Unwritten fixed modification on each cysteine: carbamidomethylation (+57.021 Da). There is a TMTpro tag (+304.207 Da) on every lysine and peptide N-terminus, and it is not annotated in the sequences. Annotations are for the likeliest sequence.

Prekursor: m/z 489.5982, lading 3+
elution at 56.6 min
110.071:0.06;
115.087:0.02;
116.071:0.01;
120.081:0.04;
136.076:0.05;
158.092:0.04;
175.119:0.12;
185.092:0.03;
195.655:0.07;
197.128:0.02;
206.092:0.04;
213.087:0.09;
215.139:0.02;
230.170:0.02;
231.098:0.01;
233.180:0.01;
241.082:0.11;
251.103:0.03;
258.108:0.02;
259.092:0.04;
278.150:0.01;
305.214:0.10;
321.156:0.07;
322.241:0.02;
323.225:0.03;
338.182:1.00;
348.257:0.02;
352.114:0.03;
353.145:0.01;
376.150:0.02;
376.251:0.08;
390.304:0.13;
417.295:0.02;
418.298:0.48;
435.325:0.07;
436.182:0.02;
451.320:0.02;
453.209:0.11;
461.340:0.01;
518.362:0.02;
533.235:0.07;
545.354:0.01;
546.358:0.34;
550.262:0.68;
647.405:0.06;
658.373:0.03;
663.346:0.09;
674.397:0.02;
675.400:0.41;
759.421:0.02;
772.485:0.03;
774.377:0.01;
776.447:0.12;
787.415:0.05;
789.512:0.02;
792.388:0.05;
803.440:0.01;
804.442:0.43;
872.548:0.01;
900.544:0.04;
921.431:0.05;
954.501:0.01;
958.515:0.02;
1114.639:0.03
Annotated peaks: 175.119 y1 +R, 338.182 y2 +Y, 453.209 y3 +D, 550.262 y4 +P, 663.346 y5 +I, 792.388 y6 +E, 921.431 y7 +E, 418.298 b1 +I, 546.358 b2 +Q, 675.400 b3 +E, 804.442 b4 +E, 158.092 y1-NH3, 321.156 y2-NH3, 436.182 y3-NH3, 533.235 y4-NH3, 774.377 y6-H2O, 658.373 b3-NH3, 787.415 b4-NH3, 390.304 a1, 518.362 a2, 647.405 a3, 776.447 a4, 185.092 int(PD-CO), 213.087 int(PD), 231.098 int(EE-CO), 241.082 int(EE-H2O), 258.108 int(QE), 259.092 int(EE), 376.150 int(PDY), 136.076 immonium Y, 305.214 cleaved tag
Peptide matches: {"IQEEIPDYR": "99%"}
Modifications: only the fixed ones
Molecular formula: C59[13C]7H104N14[15N]2O21
Theoretical neutral mass: 1465.7737 Da
Precursor mass error: -0.7 ppm
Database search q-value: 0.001
Protein's organism: Rattus norvegicus
Measured neutral mass: 1465.773 Da
Peptide ends: one end was not made by the enzyme
Order not shown by the fragments: none

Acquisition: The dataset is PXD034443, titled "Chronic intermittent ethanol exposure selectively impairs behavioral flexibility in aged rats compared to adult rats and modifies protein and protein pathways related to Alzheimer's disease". Origin (species): Rattus norvegicus. Conditions of this sample: material: hippocampus; time: aged (70 weeks old at start); tmt mix: ethanol gavage and water gavage rats; fraction: 12. Protein cleavage by trypsin. Acquired on Q Exactive HF.